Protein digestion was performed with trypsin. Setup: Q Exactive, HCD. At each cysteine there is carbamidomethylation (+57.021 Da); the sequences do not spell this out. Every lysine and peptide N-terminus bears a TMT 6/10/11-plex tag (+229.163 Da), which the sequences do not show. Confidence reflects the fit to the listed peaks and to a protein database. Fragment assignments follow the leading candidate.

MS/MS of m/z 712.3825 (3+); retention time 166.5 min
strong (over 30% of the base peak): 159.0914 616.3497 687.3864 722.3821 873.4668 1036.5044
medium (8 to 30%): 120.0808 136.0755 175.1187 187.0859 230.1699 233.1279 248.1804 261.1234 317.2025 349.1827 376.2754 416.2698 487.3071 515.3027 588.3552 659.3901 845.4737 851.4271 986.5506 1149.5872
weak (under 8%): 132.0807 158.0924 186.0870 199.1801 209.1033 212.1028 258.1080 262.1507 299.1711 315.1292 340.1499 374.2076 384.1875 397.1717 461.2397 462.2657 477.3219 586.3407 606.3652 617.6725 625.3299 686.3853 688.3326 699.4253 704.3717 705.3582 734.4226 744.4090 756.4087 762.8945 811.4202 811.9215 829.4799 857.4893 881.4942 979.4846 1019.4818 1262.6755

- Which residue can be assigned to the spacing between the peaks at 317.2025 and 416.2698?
  Observed 99.0673, residue mass 99.0684, matched to valine (V).

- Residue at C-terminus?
  R, arginine.

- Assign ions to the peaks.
  175.1187 = y1; 262.1507 = y2; 349.1827 = y3; 462.2657 = y4; 625.3299 = y5; 722.3821 = y6; 851.4271 = y7; 979.4846 = y8; 1036.5044 = y9; 1149.5872 = y10; 1262.6755 = y11; 317.2025 = b1; 416.2698 = b2; 487.3071 = b3; 616.3497 = b4; 687.3864 = b5; 873.4668 = b6; 986.5506 = b7; 158.0924 = y1-NH3; 704.3717 = y6-H2O; 705.3582 = y6-NH3; 1019.4818 = y9-NH3; 588.3552 = a4; 659.3901 = a5; 845.4737 = a6; 186.0870 = GQ internal; 233.1279 = PY-CO internal; 258.1080 = QE internal; 261.1234 = PY internal; 299.1711 = LGQ internal; 315.1292 = GQE internal; 374.2076 = PYL internal; 461.2397 = PYLS internal; 136.0755 = immonium Y; 159.0914 = immonium W; 230.1699 = whole tag

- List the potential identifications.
  SVAEAWLLGQEPYLSSR (confidence 0.99)

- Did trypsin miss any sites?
  None.

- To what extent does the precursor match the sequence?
  -0.2 ppm, based on a calculated m/z of 712.3827.

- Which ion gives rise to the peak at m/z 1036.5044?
  The signal at m/z 1036.5044 is annotated y9: the last 9 residues (GQEPYLSSR), charge 1+.